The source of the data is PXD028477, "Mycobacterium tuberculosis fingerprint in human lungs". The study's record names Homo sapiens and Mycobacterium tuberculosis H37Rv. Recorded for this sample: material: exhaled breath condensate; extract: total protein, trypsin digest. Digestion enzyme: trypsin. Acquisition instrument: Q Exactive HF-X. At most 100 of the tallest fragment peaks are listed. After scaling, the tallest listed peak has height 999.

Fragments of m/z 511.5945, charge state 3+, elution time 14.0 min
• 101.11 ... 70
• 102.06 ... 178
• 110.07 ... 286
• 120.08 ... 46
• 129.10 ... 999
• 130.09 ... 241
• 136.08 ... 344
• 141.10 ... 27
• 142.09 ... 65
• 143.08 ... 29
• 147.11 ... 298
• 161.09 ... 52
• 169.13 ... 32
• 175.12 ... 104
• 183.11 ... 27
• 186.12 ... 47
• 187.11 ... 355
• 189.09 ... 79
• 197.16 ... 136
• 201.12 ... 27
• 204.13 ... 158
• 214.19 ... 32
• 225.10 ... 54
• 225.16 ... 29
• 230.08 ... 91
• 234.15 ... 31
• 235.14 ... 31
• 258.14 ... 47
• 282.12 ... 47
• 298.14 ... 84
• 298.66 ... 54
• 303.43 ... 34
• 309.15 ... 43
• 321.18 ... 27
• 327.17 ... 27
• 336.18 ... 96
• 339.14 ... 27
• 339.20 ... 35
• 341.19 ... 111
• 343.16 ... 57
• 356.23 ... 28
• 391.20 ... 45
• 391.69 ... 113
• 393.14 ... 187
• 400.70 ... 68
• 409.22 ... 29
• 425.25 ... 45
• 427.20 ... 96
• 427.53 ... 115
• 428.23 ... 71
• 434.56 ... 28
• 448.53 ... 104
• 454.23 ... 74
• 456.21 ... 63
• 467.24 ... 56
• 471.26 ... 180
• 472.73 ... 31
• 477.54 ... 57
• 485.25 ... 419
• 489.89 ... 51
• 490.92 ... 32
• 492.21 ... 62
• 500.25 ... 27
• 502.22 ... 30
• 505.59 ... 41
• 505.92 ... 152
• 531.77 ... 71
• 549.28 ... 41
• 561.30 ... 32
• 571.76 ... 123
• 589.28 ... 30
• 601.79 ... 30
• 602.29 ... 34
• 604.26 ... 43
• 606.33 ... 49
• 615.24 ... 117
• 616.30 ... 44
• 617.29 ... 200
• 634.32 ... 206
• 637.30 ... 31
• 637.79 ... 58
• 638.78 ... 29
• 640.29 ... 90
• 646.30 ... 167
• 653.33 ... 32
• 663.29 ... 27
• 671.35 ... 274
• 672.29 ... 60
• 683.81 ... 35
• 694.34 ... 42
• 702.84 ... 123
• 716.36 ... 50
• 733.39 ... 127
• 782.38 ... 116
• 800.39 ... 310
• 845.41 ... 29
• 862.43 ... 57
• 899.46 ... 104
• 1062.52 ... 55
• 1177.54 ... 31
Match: KINDYVEK[Carboxymethyl]GSHGK (moderate, 75%)
Measured neutral mass: 1531.762 Da
Annotation:
129.10 y1-H2O
485.25 y5
187.11 y2-NH3
136.08 imm. Y
800.39 y7
147.11 y1
110.07 imm. H
671.35 y6
130.09 y1-NH3
634.32 b5
617.29 b5-NH3
393.14 internal NDY
471.26 b4
102.06 imm. E
646.30 y11^2
204.13 y2
505.92 prec-NH3^3
733.39 b6
702.84 y12^2
782.38 y7-H2O
391.69 y7-H2O^2
341.19 y3
899.46 y8
336.18 y6^2
230.08 internal ND
454.23 b4-NH3
428.23 y4
531.77 y9^2
101.11 a1
400.70 y7^2
492.21 internal NDYV
637.79 y11-NH3^2
862.43 b7
343.16 internal IND
467.24 y5-H2O
1062.52 y9
225.10 internal SH
716.36 b6-NH3
606.33 a5
186.12 y2-H2O
282.12 internal GSH
616.30 b5-H2O
309.15 b5-NH3^2
694.34 y12-NH3^2
505.59 prec-H2O^3
339.20 b3-NH3
214.19 a2
653.33 y6-H2O
1177.54 y10
637.30 y11-H2O^2
589.28 y10^2
845.41 b7-NH3
225.16 b2-NH3
356.23 b3
339.14 internal GSHG
327.17 y6-H2O^2